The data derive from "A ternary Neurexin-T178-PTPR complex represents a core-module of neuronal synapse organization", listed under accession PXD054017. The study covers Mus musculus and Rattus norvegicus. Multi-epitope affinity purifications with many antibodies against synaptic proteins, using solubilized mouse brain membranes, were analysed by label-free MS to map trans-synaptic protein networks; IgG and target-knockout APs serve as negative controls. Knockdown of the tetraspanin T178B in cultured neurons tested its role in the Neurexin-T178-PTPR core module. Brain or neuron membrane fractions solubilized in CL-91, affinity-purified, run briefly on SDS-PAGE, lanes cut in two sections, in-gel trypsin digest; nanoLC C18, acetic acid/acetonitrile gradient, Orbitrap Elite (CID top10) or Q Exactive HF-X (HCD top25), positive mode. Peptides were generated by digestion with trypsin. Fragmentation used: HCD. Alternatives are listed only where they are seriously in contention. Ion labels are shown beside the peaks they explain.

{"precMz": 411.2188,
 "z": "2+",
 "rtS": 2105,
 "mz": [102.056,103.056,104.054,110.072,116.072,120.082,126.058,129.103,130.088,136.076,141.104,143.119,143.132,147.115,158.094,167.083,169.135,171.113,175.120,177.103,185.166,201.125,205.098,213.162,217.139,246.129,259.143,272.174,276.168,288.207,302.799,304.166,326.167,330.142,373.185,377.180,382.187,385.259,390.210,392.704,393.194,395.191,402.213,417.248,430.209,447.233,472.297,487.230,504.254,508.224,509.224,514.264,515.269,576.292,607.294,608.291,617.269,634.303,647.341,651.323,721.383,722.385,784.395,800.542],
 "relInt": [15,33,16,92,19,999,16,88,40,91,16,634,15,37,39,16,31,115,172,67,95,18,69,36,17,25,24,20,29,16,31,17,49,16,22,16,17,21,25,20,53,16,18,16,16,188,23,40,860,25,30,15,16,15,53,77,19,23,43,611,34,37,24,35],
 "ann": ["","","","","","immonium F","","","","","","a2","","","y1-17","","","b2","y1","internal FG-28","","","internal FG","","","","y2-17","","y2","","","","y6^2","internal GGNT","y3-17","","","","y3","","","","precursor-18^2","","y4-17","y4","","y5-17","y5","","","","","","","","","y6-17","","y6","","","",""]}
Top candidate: GLFGGNTR, probability 99%
Modified residues: none; Formula: C35H56N12O11; Calculated monoisotopic mass: 820.4192 Da; Precursor mass error: +4.7 ppm; Cleavages seen: 6 of 7; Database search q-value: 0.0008; Stretches of unproven order: G1-L2